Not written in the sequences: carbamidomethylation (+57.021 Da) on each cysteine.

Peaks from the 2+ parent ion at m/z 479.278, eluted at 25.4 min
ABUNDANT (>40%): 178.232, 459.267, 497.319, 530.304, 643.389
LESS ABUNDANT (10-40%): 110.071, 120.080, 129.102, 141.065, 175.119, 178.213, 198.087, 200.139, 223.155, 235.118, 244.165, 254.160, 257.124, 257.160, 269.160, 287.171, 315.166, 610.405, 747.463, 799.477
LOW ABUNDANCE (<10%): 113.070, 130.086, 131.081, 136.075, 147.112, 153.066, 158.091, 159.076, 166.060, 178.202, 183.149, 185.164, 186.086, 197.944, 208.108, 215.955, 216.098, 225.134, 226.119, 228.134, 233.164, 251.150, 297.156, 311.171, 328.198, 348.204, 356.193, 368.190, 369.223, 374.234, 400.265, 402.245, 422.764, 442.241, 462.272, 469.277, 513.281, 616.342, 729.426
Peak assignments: 175.12 is y1+ +R; 402.25 is y4+ +GAV; 459.27 is y5+ +G; 530.30 is y6+ +A; 643.39 is y7+ +I; 799.48 is y9+ +GV; 159.08 is b2+ +GT; 216.10 is b3+ +G; 315.17 is b4+ +V; 158.09 is y1-NH3+; 257.16 is y2-NH3+; 328.20 is y3-NH3+; 442.24 is y5-NH3+; 513.28 is y6-NH3+; 141.07 is b2-H2O+; 198.09 is b3-H2O+; 297.16 is b4-H2O+; 131.08 is a2+; 287.17 is a4+; 186.09 is internal-AGG; 228.13 is internal-GAV; 257.12 is internal-AGGA
Top candidate: GTGVIAGGAVR (99%)
Molecular formula: C40H72N14O13
Theoretical neutral mass: 956.5403 Da
Cleavages seen: 7 of 10
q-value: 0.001
Termini: one end was not made by the enzyme
Stretches of unproven order: G1-T2, G8-V10

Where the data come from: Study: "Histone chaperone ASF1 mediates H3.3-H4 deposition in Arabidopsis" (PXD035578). Source species: Arabidopsis thaliana. Experimental condition: strain: Col-0; method: IP-MS, 140 min gradient, Orbitrap. Proteins were cut into peptides with trypsin. The spectra were recorded with HCD fragmentation.